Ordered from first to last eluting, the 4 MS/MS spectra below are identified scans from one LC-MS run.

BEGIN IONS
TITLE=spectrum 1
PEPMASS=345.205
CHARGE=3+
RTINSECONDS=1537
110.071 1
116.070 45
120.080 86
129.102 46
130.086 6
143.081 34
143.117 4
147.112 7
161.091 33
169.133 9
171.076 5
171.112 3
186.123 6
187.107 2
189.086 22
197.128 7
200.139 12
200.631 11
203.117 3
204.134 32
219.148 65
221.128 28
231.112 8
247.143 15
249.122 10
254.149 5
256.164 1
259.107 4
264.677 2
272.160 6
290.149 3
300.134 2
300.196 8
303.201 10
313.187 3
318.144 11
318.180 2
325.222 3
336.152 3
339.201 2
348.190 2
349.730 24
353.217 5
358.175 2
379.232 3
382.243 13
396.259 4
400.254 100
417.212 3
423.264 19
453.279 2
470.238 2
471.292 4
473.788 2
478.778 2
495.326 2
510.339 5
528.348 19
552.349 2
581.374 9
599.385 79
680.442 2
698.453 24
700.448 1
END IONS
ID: STFVAKPVGK (99%)
Annotation: F immonium 120.080 | y1-H2O 129.102 | y1-NH3 130.086 | int. VA-CO 143.117 | y1 147.112 | a2 161.091 | int. PV-CO 169.133 | b2-H2O 171.076 | int. VA 171.112 | y2-H2O 186.123 | y2-NH3 187.107 | b2 189.086 | int. PV 197.128 | int. AK 200.139 | y4²⁺ 200.631 | y2 204.134 | int. FV-CO 219.148 | int. TF-CO 221.128 | int. TF-H2O 231.112 | int. FV 247.143 | int. TF 249.122 | int. PVG 254.149 | y5-NH3²⁺ 256.164 | y5²⁺ 264.677 | y6²⁺ 300.196 | y3 303.201 | b3-H2O 318.144 | int. FVA 318.180 | int. KPV 325.222 | b3 336.152 | precursor-H2O³⁺ 339.201 | int. TFV 348.190 | y7²⁺ 349.730 | y4-H2O 382.243 | int. VAKP 396.259 | y4 400.254 | b4-H2O 417.212 | y8²⁺ 423.264 | y9²⁺ 473.788 | y5 528.348 | y6 599.385 | y7 698.453

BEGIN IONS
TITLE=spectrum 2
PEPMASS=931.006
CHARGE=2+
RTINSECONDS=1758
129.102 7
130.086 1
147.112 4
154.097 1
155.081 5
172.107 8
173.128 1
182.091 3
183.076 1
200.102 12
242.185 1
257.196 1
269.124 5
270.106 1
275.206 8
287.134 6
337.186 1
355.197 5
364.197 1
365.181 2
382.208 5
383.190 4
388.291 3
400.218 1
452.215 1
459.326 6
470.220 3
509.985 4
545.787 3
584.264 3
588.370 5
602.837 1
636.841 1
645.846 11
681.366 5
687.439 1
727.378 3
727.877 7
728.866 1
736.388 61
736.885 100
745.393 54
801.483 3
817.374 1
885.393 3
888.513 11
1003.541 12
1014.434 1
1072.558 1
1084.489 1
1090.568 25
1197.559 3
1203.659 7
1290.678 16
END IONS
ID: (+43.01)-ISKQASLSDSNVEALKK (99%)
Annotation: a1 129.102 | y1-NH3 130.086 | y1 147.112 | int. QA-CO 172.107 | int. QA 200.102 | int. LK 242.185 | y2-H2O 257.196 | int. QAS-H2O 269.124 | y2 275.206 | int. QAS 287.134 | b3-NH3 355.197 | y3 388.291 | int. QASL 400.218 | y4 459.326 | y10²⁺ 545.787 | y5 588.370 | y12-H2O²⁺ 636.841 | y12²⁺ 645.846 | y13²⁺ 681.366 | y6 687.439 | y14-H2O²⁺ 736.388 | y14-NH3²⁺ 736.885 | y14²⁺ 745.393 | y7 801.483 | y8 888.513 | y9 1003.541 | y10-H2O 1072.558 | y10 1090.568 | y11 1203.659 | y12 1290.678

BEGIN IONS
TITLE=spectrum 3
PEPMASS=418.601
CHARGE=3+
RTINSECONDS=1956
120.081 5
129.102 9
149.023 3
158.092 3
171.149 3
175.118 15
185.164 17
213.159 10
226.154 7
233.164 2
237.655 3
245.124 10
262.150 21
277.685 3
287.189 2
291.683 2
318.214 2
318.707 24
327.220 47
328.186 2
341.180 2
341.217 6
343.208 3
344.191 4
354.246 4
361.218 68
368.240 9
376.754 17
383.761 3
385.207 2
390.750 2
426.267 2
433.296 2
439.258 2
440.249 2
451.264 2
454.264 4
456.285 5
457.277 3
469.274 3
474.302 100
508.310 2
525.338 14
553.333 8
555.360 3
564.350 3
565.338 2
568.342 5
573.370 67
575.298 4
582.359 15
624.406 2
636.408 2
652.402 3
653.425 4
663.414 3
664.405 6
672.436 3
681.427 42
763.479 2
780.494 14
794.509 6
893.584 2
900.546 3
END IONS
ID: KPKDLVVLVSR (99%)
Annotation: y1-NH3 158.092 | y1 175.118 | int. LV-CO 185.164 | int. LV 213.159 | b2 226.154 | y4²⁺ 237.655 | y2-NH3 245.124 | y2 262.150 | y5²⁺ 287.189 | b5²⁺ 291.683 | int. DLV 328.186 | int. PKD 341.180 | b6²⁺ 341.217 | y3-H2O 343.208 | y3-NH3 344.191 | b3 354.246 | y3 361.218 | b7²⁺ 390.750 | b4-H2O 451.264 | int. PKDL 454.264 | y4-NH3 457.277 | b4 469.274 | y4 474.302 | int. PKDLV 553.333 | y5-H2O 555.360 | b5-H2O 564.350 | b5-NH3 565.338 | y5 573.370 | b5 582.359 | int. PKDLVV 652.402 | b6-H2O 663.414 | b6-NH3 664.405 | y6 672.436 | b6 681.427 | b7 780.494 | b8 893.584 | y8 900.546

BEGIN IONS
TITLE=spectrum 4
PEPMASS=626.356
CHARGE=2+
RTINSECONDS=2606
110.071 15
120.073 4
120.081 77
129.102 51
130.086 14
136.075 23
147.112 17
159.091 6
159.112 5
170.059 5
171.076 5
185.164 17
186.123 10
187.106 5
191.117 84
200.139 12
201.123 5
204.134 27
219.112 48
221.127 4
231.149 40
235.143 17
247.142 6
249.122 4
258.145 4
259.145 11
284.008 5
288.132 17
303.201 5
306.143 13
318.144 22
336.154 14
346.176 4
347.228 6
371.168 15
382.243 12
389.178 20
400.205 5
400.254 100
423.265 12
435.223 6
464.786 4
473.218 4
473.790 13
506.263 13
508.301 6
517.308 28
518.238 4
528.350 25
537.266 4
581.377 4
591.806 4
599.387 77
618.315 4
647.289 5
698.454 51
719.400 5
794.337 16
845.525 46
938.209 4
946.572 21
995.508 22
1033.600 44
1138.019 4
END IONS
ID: AFSTFVAKPVGK (99%)
Annotation: F immonium 120.081 | y1-H2O 129.102 | y1-NH3 130.086 | y1 147.112 | y2-H2O 186.123 | y2-NH3 187.106 | a2 191.117 | int. AK 200.139 | y2 204.134 | b2 219.112 | int. TF-CO 221.127 | int. FV 247.142 | int. TF 249.122 | b3-H2O 288.132 | y3 303.201 | b3 306.143 | int. FST-H2O 318.144 | int. FST 336.154 | y4-H2O 382.243 | b4-H2O 389.178 | y4 400.254 | y8²⁺ 423.265 | int. STFV 435.223 | y9-H2O²⁺ 464.786 | y9²⁺ 473.790 | y10-H2O²⁺ 508.301 | y10²⁺ 517.308 | y5 528.350 | y6 599.387 | y7 698.454 | y8 845.525 | y9 946.572 | y10 1033.600

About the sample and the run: The origin of the sample is Homo sapiens. How were the ions fragmented? By HCD.